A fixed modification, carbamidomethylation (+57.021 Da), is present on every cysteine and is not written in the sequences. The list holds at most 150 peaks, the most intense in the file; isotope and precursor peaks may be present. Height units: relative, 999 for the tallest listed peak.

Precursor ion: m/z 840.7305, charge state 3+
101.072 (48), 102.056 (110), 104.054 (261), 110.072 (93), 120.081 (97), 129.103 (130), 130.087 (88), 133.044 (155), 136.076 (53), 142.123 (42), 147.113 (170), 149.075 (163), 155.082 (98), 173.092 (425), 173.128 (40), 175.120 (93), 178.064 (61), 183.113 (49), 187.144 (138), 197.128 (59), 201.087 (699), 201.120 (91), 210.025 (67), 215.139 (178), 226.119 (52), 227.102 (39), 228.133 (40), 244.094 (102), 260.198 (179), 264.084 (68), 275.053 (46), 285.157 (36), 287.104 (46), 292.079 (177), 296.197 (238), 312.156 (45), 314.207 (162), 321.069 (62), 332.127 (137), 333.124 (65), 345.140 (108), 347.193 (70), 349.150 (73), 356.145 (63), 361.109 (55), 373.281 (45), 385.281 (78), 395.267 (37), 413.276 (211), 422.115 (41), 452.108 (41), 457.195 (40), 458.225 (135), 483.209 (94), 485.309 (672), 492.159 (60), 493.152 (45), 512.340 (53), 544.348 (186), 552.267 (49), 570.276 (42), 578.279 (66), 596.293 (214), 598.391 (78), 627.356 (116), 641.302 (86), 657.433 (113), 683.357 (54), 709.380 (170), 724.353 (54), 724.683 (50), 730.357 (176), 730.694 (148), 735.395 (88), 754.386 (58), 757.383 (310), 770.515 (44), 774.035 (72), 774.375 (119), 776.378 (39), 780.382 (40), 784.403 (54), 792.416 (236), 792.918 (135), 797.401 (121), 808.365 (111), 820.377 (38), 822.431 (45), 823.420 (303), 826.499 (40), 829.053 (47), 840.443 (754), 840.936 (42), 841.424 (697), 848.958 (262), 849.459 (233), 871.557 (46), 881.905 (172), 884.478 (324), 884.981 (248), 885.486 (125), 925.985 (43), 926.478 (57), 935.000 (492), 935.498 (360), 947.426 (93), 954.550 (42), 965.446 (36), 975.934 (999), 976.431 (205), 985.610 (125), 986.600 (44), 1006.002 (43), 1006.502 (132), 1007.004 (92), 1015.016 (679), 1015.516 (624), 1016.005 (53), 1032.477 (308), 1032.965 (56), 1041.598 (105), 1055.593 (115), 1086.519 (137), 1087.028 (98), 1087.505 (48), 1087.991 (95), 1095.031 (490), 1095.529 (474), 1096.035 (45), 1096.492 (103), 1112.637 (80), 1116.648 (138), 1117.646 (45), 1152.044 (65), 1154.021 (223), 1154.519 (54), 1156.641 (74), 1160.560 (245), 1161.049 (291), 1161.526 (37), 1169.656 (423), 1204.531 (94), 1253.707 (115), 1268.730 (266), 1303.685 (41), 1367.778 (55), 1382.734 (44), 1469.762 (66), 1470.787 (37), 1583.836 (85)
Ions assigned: 147.113 = y1 +K, 260.198 = y2 +L, 373.281 = y3 +I, 187.144 = y3^2, 544.348 = y5 +GN, 657.433 = y6 +L, 770.515 = y7 +L, 871.557 = y8 +T, 985.610 = y9 +N, 1116.648 = y10 +M, 1253.707 = y11 +H, 627.356 = y11^2, 735.395 = y13^2 +SE, 1583.836 = y14 +N, 792.416 = y14^2, 848.958 = y15^2 +L, 884.478 = y16^2 +A, 935.000 = y17^2 +T, 1015.016 = y18^2 +C, 1095.031 = y19^2 +C, 730.357 = y19^3, 1160.560 = y20^2 +M, 774.035 = y20^3, 201.087 = b2 +AE, 332.127 = b3 +M, 492.159 = b4 +C, 129.103 = y1-H2O, 130.087 = y1-NH3, 1006.002 = y18-H2O^2, 1006.502 = y18-NH3^2, 1086.519 = y19-NH3^2, 1152.044 = y20-NH3^2, 173.092 = a2, 197.128 = int(TL-H2O), 215.139 = int(TL), 228.133 = int(LN), 264.084 = int(MC-CO), 285.157 = int(LGN), 292.079 = int(MC), 321.069 = int(CC), 333.124 = int(CTA), 422.115 = int(CCT), 452.108 = int(MCC), 493.152 = int(CCTA), 102.056 = immonium E, 104.054 = immonium M, 110.072 = immonium H, 133.044 = immonium C(cam), 730.694 = y19^3+i, 774.375 = y20^3+i, 792.918 = y14^2+i, 849.459 = y15^2+i, 884.981 = y16^2+i, 885.486 = y16^2+2i, 935.498 = y17^2+i, 1007.004 = y18-NH3^2+i, 1015.516 = y18^2+i, 1087.028 = y19-NH3^2+i, 1095.529 = y19^2+i, 1096.035 = y19^2+2i, 1117.646 = y10+i
Leading candidate: AEMCCTALNSEHMNTLLGNILK - very strong, 99%
Precursor error: +2.2 ppm | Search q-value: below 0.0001 | Protein match: Ryanodine receptor 2 (RYR2, Q92736) | Position in protein: 3261-3282 | Species: Homo sapiens

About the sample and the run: Taxon: Homo sapiens. Recorded for this sample: run type: pooled QC; method: Q Exactive HF-X, label-free data-dependent acquisition, unfractionated. For digestion, trypsin was used. Which fragmentation method? HCD.